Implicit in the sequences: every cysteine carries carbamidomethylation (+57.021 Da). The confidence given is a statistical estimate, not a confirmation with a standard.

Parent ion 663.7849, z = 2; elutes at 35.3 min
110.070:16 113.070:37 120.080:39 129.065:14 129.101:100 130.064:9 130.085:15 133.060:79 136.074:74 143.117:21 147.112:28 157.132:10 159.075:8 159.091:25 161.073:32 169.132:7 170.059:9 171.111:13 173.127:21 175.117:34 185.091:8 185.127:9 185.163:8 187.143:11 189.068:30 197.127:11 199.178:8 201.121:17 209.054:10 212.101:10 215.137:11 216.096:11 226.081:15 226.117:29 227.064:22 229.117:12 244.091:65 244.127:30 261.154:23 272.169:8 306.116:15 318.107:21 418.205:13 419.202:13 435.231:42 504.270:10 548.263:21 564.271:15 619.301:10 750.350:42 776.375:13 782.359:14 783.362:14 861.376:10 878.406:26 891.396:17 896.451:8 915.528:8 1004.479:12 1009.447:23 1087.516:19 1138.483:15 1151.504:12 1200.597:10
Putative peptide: GMEMQWEPYR (prob. 99%)
Mods: none | Theoretical neutral mass: 1325.5533 Da | Cleavages seen: 7 of 9 | Precursor neutral mass: 1325.555 Da
Marked peaks:
imm Y 136.074
y3 435.231
y5 750.350
y1 175.117
a2 161.073
b2 189.068
y6 878.406
imm W 159.091
y7 1009.447
b3 318.107
y8 1138.483
y4 564.271
y3-NH3 418.205
y6-NH3 861.376
Likely also present: DQAGIDKIM[+15.9949]IDLDGTENK (3+), giving y1 147.112, b2 244.091, y2 261.154, y5 548.263, y7 776.375, y8 891.396, y9 1004.479

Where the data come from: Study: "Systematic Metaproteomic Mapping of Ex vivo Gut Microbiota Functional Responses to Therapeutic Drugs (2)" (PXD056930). Experimental condition: organism: human gut metagenome; material: feces (ex vivo cultured gut microbiota). Proteolytic enzyme: trypsin. Acquisition details: instrument Orbitrap Exploris 480, fragmentation HCD.